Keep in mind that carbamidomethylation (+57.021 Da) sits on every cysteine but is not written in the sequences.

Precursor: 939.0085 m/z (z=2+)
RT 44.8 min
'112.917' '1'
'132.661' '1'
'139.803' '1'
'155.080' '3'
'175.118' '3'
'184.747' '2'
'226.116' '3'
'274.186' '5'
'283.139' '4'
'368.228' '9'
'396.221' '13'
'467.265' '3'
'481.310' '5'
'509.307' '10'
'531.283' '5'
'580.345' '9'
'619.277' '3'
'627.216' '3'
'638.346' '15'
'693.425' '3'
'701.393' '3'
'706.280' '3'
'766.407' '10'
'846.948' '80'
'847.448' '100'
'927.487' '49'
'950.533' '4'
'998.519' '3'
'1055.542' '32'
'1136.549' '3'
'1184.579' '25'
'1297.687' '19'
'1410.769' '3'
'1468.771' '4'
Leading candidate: LAPGAGLLEGAPEGIQEVR
Posterior probability: 0.99
Mods: none; Theoretical neutral mass: 1876.0054 Da; Precursor mass error: -1.6 ppm; Protein match: Alpha-protein kinase 1 (ALPK1, Q96QP1); Species: Homo sapiens; Order not shown by the fragments: L1-A2, P3-G6, P12-E13, G14-I15, Q16-E17
Fragment matches: {"155.080": "PG internal", "175.118": "y1+", "226.116": "APG internal", "274.186": "y2+", "283.139": "PGAG internal", "396.221": "PGAGL internal", "467.265": "b6+", "509.307": "PGAGLL internal", "531.283": "y4+", "580.345": "b7+", "693.425": "b8+", "701.393": "y6+", "846.948": "y17++", "847.448": "y17++ isotope", "927.487": "y8+", "950.533": "b11+", "998.519": "y9+", "1055.542": "y10+", "1184.579": "y11+", "1297.687": "y12+", "1410.769": "y13+"}

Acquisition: Biological source: Homo sapiens. Fragmentation was carried out by HCD.